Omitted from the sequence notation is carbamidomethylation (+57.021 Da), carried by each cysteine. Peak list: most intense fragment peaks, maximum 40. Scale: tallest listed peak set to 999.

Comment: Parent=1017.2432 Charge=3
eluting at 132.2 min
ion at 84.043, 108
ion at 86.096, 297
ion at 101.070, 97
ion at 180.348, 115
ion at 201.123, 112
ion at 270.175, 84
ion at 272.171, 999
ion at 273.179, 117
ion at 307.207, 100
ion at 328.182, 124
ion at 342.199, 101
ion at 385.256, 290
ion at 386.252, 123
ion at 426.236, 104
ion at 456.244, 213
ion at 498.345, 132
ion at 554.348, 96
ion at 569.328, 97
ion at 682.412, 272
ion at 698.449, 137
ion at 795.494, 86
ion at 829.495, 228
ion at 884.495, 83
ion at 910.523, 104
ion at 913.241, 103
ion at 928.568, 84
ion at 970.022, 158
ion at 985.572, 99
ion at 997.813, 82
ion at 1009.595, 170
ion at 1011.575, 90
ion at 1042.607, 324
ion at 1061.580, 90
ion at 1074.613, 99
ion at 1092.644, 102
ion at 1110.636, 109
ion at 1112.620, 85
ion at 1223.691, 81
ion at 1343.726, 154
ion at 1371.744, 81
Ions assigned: 272.171 y2 +PR; 385.256 y3 +I; 498.345 y4 +L; 698.449 y6 +TV; 829.495 y7 +M; 928.568 y8 +V; 985.572 y9 +G; 1042.607 y10 +G; 1343.726 y13 +ETA; 456.244 b4; 569.328 b5 +L; 682.412 b6 +L; 795.494 b7 +L; 910.523 b8 +D; 1009.595 b9 +V; 1110.636 b10 +T; 1061.580 y21-NH3 2+; 201.123 VT internal; 342.199 DLL internal; 426.236 PLSQ internal; 84.043 imm. E-H2O; 86.096 imm. L/I; 101.070 imm. Q
Best match: VQDLLLLDVTPLSQGLETAGGVMTVLIPR picked at isotope +1
Match confidence: highly likely
Elemental formula: C136H234N34O42S
Bonds covered: 16 of 28
Residues whose order the peaks leave open: V1-L4, P11-L16, E17-A19, T24-V25, P28-R29

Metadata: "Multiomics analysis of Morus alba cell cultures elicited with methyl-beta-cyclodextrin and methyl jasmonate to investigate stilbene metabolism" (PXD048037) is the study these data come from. The biological material was derived from Morus alba. Lyophilized cells washed, phenol protein extraction, methanol/ammonium acetate precipitation, trypsin digestion, C18 cleanup; Agilent 1290 UHPLC with AdvanceBio Peptide mapping column, 3-40% ACN gradient, 6550 iFunnel Q-TOF, Auto MS/MS top 20, label-free. Experimental condition: material: suspension culture cells; extract: total protein, phenol extraction, tryptic digest; time: 72 h. Peptides were generated by digestion with trypsin. Instrument: 6550 iFunnel Q-TOF LC/MS; fragmentation: CID.